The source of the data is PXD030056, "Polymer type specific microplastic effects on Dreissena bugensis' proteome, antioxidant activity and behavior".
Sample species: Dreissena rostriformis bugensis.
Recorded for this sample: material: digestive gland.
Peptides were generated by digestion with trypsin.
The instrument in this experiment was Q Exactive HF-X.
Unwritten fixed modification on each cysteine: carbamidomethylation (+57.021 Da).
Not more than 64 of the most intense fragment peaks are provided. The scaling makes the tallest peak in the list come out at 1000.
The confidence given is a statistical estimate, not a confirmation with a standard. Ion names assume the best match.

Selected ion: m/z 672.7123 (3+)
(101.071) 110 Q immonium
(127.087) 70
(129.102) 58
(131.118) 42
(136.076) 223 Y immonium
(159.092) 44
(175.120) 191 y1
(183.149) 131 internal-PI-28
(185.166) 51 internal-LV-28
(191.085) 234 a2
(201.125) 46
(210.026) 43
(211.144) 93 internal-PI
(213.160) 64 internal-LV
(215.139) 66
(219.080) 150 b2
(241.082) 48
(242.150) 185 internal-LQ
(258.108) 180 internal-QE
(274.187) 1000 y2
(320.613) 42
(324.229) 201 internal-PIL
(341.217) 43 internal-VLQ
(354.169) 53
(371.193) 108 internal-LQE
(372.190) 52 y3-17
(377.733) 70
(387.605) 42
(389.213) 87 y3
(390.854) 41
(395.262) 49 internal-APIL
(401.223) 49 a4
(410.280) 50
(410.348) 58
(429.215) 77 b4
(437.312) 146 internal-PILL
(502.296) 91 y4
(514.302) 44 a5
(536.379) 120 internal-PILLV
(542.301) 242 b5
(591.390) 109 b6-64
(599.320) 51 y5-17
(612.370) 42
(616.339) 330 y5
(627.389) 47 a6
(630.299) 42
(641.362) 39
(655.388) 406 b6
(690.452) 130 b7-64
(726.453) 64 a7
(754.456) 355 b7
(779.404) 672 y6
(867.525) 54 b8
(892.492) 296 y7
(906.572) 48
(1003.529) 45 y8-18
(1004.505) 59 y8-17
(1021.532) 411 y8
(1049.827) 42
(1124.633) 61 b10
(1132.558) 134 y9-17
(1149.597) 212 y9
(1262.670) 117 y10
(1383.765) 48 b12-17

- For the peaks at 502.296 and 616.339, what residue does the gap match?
  With a residue mass of 114.043, asparagine (N) matches the gap of 114.043.

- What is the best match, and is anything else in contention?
  M(ox)APILLVLQELYNLDVR
Reliability: secure

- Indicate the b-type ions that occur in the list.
  b2, b4, b5, b6, b7, b8 and b10.

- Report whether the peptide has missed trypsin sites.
  No.

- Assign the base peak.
  m/z 274.187 represents y2, namely the last 2 residues (VR), charge 1+.

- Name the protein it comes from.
  Uncharacterized protein (DPMN_139111, A0A9D4G540, Dreissena polymorpha), residues 755 to 771.